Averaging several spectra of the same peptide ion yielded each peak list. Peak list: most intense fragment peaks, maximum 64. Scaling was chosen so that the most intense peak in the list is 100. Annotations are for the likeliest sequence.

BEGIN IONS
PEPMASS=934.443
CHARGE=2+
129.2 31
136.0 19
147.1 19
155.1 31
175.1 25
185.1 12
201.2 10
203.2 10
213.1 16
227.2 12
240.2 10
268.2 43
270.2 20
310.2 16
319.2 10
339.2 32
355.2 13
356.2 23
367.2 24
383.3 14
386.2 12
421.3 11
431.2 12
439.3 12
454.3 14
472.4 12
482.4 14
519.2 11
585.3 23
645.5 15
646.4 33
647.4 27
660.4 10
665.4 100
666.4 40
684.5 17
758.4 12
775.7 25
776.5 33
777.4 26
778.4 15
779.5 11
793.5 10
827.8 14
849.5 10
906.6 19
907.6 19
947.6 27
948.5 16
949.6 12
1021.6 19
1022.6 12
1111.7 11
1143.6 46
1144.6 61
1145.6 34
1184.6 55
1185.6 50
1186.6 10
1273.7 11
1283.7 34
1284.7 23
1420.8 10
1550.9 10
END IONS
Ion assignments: y1-H2O = 129.2, imm Y = 136.0, y1 = 147.1, a2 = 175.1, b2-H2O = 185.1, b2 = 203.2, y2 = 310.2, y3-H2O = 421.3, y3 = 439.3, b5-H2O = 454.3, b5 = 472.4, b6 = 585.3, y5 = 665.4, y5 iso1 = 666.4, b7 = 684.5, y6 = 793.5, y7 = 906.6, y8 = 1021.6, y8 iso1 = 1022.6, y9 = 1184.6, y9 iso1 = 1185.6, y10 = 1283.7, y10 iso1 = 1284.7, y13 = 1550.9
Call: AMDPGLVYDIQPEEYK
Probability correct: 99%
Chemical formula: C84H126N18O28S
Matched intensity: 43%
Bonds covered: 12 of 15
Residues whose order the peaks leave open: A1-M2, P4-G5, P12-E13

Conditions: This sample is of Zea mays origin. MS2 fragmentation method: HCD. Expect fragment mass errors of up to 0.5 m/z.